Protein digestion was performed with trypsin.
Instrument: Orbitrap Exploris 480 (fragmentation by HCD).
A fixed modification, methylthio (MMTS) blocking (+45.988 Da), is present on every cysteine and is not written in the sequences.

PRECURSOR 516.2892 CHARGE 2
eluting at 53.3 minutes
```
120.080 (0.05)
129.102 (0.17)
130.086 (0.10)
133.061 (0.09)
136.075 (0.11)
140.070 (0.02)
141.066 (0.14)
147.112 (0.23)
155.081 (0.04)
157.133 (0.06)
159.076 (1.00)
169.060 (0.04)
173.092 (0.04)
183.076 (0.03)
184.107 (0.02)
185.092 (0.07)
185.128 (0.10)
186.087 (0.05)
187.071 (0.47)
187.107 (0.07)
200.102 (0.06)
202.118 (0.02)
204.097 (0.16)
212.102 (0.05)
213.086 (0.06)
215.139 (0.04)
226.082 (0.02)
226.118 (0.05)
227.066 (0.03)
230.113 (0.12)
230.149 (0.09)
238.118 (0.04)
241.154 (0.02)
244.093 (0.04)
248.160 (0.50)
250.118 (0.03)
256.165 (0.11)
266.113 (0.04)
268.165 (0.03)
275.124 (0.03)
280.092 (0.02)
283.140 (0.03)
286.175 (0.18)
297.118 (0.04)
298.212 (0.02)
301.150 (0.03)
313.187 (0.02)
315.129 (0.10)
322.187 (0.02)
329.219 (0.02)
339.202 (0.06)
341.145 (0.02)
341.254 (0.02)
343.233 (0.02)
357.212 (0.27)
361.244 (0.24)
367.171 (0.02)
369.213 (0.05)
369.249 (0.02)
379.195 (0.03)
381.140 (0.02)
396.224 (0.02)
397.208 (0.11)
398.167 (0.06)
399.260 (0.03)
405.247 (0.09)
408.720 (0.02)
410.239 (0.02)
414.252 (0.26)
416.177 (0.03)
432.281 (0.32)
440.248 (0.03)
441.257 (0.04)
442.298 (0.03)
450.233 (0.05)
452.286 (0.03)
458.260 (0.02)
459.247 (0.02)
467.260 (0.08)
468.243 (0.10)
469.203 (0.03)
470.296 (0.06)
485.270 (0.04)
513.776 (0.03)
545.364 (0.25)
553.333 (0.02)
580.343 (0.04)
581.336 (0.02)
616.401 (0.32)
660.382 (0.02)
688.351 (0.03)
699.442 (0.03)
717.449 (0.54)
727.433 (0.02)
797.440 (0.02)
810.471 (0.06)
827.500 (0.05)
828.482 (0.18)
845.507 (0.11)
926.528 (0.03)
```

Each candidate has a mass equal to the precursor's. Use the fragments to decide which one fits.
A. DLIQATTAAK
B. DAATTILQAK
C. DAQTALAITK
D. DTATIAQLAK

DAQTALAITK, option C. Matches among the b and y ions: 1 for A, 3 for B, 11 for C and 1 for D.

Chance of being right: 0.99
Fragment ions:
129.102,y1-H2O
130.086,y1-NH3
147.112,y1
155.081,TA-H2O internal
157.133,AL-CO internal
159.076,a2
169.060,b2-H2O
173.092,TA internal
185.128,AL internal
187.071,b2
200.102,AQ internal
202.118,QT-CO internal
212.102,QT-H2O internal
215.139,IT internal
230.113,QT internal
230.149,y2-H2O
248.160,y2
256.165,ALA internal
268.165,TAL-H2O internal
283.140,AQT-H2O internal
286.175,TAL internal
297.118,b3-H2O
298.212,LAI internal
301.150,AQT internal
315.129,b3
343.233,y3-H2O
357.212,TALA internal
361.244,y3
369.249,ALAI internal
398.167,b4-H2O
399.260,LAIT internal
414.252,y8-H2O²⁺
416.177,b4
432.281,y4
469.203,b5-H2O
545.364,y5
616.401,y6
699.442,y7-H2O
717.449,y7
827.500,y8-H2O
828.482,y8-NH3
845.507,y8